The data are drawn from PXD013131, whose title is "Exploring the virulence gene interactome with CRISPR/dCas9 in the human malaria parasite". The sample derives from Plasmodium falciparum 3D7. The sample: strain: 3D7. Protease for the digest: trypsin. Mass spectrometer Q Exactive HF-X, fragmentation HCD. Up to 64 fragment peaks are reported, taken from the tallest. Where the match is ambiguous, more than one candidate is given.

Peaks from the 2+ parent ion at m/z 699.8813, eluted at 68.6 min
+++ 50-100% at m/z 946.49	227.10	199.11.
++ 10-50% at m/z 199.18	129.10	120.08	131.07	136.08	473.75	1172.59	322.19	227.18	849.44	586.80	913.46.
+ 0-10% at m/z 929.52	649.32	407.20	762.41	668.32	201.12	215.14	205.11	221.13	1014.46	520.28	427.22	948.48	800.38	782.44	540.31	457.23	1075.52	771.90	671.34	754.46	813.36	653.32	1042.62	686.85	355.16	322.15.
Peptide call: LLPEPSIEIMEK
Estimated confidence: very strong
Elemental formula: C63H107N13O20S | Calculated mass: 1397.7476 Da | Bond coverage: 8 of 11 | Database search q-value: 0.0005 | Protein's organism: Plasmodium falciparum | Observed mass: 1397.748 Da
Fragment ions:
407.20  y_3
520.28  y_4
649.32  y_5
762.41  y_6
849.44  y_7
946.49  y_8
473.75  y_8 2+
1075.52  y_9
1172.59  y_10
586.80  y_10 2+
227.18  b_2
129.10  y_1-H2O
199.18  a_2
199.11  internal-PE-CO
201.12  internal-SI
227.10  internal-PE
427.22  internal-EPSI
671.34  internal-PSIEIM